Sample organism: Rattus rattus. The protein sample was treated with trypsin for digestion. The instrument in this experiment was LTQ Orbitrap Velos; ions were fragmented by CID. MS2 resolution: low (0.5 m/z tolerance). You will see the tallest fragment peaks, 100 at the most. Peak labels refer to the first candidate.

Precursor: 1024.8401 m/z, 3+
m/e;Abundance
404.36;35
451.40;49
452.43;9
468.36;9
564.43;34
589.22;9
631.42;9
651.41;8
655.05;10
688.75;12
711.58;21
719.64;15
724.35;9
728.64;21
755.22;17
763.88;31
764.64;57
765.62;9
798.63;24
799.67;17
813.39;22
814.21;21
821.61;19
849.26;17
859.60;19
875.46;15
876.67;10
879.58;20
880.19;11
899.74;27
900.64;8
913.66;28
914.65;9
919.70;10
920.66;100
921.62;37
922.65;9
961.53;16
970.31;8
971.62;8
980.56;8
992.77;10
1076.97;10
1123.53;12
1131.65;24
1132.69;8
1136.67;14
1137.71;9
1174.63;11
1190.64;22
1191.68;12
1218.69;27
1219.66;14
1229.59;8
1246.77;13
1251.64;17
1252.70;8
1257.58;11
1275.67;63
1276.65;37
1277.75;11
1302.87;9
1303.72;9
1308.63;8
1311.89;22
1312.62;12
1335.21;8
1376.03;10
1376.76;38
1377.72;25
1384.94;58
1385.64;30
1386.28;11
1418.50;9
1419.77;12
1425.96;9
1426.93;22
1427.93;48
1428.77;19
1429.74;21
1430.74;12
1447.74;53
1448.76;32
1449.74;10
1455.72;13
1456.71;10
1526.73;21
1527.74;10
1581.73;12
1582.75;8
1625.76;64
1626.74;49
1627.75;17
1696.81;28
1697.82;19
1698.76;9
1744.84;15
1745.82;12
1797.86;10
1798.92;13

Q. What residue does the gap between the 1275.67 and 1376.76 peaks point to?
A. The separation is 101.09, consistent with threonine (T) at residue mass 101.05.

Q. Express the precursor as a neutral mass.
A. With 1.00728 as the proton mass, (m/z − 1.00728) × 3 = 3071.498 Da.

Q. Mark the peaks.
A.
404.36 → b1+
451.40 → y1+
452.43 → y1+ isotope
564.43 → y2+
651.41 → b3+
711.58 → y3+
728.64 → b11++
763.88 → b12++
798.63 → y4+
813.39 → b13++
821.61 → b5+
849.26 → b14++
899.74 → b15++
913.66 → y5+
914.65 → y5+ isotope
920.66 → b6+
921.62 → b6+ isotope
971.62 → b17++
1076.97 → y17++
1131.65 → y6+
1132.69 → y6+ isotope
1136.67 → b8+
1137.71 → b8+ isotope
1218.69 → y7+
1219.66 → y7+ isotope
1251.64 → b9+
1252.70 → b9+ isotope
1275.67 → y8+
1276.65 → y8+ isotope
1308.63 → b10+
1311.89 → b22++
1335.21 → y22++
1376.76 → y9+
1377.72 → y9+ isotope
1429.74 → y10-H2O+
1447.74 → y10+
1448.76 → y10+ isotope
1455.72 → b11+
1456.71 → b11+ isotope
1526.73 → b12+
1527.74 → b12+ isotope
1625.76 → b13+
1626.74 → b13+ isotope
1696.81 → b14+
1697.82 → b14+ isotope
1797.86 → b15+
1798.92 → b15+ isotope

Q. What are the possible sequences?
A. (+304.21)-VSC(+57.02)LGVTDDGM(+15.99)AVATGSW(+31.99)DSFLK(+304.21)
Match confidence: very likely, 90%

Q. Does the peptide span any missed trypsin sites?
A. Missed cleavages: none.

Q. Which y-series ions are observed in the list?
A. y1, y2, y3, y4, y5, y6, y7, y8, y9, y10, y17 and y22.

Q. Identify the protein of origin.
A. Guanine nucleotide-binding protein G(I)/G(S)/G(T) subunit beta-2 (Gnb2, P54313, Rattus norvegicus), residues 315 to 337; number of other genes with the same peptide: 4.